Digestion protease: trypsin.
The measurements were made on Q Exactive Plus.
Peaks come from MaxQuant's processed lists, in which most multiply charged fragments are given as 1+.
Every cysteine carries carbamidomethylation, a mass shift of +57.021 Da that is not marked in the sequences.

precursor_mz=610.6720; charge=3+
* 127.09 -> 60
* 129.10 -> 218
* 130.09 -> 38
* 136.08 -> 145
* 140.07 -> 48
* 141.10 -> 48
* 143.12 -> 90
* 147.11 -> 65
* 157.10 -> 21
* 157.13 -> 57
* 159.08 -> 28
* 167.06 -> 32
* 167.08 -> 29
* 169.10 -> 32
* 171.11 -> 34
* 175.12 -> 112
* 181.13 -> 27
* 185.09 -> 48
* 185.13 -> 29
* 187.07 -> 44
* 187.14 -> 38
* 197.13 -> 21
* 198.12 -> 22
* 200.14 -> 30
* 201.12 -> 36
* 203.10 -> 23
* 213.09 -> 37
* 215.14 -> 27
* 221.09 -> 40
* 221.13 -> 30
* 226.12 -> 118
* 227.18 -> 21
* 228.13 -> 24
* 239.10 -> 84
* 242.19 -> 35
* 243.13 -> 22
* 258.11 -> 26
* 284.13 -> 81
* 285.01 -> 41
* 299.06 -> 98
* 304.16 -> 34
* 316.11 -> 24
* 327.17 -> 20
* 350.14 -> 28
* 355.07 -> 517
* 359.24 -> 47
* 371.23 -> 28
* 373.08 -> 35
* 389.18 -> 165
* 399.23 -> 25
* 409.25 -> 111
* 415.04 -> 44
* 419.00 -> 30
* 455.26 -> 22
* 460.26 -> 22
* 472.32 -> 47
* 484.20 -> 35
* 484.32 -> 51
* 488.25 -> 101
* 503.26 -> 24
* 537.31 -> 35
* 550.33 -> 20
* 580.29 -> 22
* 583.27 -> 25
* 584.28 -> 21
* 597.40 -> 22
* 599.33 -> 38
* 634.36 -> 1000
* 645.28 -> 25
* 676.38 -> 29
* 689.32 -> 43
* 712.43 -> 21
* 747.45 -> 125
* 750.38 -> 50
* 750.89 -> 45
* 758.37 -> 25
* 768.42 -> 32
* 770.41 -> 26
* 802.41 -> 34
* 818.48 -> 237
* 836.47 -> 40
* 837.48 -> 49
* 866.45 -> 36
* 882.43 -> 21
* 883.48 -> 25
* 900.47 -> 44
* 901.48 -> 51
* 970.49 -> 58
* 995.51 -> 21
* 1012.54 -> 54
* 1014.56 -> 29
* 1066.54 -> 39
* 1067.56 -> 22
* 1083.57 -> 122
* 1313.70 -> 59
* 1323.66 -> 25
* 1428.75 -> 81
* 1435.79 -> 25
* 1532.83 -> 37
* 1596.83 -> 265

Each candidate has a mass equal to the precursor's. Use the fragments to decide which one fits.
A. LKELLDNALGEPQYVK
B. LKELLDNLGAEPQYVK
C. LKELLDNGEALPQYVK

The answer is C, LKELLDNGEALPQYVK. Matched fragment ions of the b and y series: 9 for A, 9 for B and 14 for C.

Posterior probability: 99%
Fragment assignments:
y1-18 129.10
y1-17 130.09
imm(Y) 136.08
y1 147.11
b2 242.19
internal GEA 258.11
b3 371.23
internal PQY 389.18
y3 409.25
b4 484.32
internal PQYV 488.25
y4 537.31
b5 597.40
y5 634.36
b6 712.43
y6 747.45
y7 818.48
b8-17 866.45
b8 883.48
b9-17 995.51
b9 1012.54
b10-17 1066.54
b10-17+i 1067.56
b10 1083.57